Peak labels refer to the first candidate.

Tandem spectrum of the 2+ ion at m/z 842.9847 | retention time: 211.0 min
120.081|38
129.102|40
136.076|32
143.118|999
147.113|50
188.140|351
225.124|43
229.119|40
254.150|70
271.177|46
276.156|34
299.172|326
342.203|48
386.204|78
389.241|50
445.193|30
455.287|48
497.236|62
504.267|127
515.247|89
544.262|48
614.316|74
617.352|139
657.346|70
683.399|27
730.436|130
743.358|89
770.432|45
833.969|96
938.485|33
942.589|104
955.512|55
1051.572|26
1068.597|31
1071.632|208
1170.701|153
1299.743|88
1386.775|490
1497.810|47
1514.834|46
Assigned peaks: 147.113 (y1 +K), 276.156 (y2 +E), 389.241 (y3 +L), 504.267 (y4 +D), 617.352 (y5 +I), 730.436 (y6 +I), 942.589 (y8 +VL), 1071.632 (y9 +E), 1170.701 (y10 +V), 1299.743 (y11 +E), 1386.775 (y12 +S), 1514.834 (y13 +Q), 299.172 (b2 +[+57.0215]-LQ), 386.204 (b3 +S), 515.247 (b4 +E), 614.316 (b5 +V), 743.358 (b6 +E), 955.512 (b8 +VL), 1068.597 (b9 +I), 129.102 (y1-H2O), 1497.810 (y13-NH3), 497.236 (b4-H2O), 938.485 (b8-NH3), 1051.572 (b9-NH3), 143.118 (a1), 271.177 (a2), 833.969 (precursor-H2O(2+)), 229.119 (int(EV)), 342.203 (int(EVL)), 445.193 (int(SEVE)), 455.287 (int(EVLI))
Proposed peptide: [+57.0215]-LQSEVEVLIIDLEK [fair]
Observed mass: 1683.955 Da

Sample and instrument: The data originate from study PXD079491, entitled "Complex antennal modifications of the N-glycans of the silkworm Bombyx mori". The sample material stems from Bombyx mori. Experimental condition: extract: HILIC glycopeptide enrichment, trypsin in-solution digest. Enzyme: trypsin. The mass spectrometer used was Q Exactive HF, with HCD as the fragmentation method.